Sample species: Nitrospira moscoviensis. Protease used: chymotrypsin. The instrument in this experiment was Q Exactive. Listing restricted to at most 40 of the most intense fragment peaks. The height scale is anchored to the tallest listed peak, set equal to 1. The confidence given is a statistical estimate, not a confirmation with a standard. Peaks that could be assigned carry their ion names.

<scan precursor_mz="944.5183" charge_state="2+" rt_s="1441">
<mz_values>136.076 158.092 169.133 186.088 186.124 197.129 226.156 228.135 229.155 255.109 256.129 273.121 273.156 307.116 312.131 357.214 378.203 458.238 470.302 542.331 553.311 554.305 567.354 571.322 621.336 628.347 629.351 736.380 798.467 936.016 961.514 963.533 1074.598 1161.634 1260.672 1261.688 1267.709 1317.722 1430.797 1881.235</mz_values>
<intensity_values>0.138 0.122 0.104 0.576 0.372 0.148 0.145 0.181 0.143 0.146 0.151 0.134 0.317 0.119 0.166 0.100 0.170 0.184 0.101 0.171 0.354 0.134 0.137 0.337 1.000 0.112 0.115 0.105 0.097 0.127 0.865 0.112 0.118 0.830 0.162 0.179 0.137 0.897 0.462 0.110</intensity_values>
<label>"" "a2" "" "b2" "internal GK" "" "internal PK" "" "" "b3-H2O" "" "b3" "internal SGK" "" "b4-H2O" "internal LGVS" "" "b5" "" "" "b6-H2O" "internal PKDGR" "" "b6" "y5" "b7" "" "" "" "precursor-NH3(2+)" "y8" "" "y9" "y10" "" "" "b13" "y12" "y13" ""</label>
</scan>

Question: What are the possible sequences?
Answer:
1) NASGKLGVSLPKDGRLEF, 99%

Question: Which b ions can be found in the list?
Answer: b2, b3, b5, b6, b7 and b13.

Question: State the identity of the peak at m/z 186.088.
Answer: What appears at m/z 186.088 is b2, namely the first 2 residues (NA), charge 1+.

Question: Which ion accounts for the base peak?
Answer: Ion y5 is the peak at m/z 621.336: the last 5 residues (GRLEF), charge 1+.

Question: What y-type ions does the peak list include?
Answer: y5, y8, y9, y10, y12 and y13.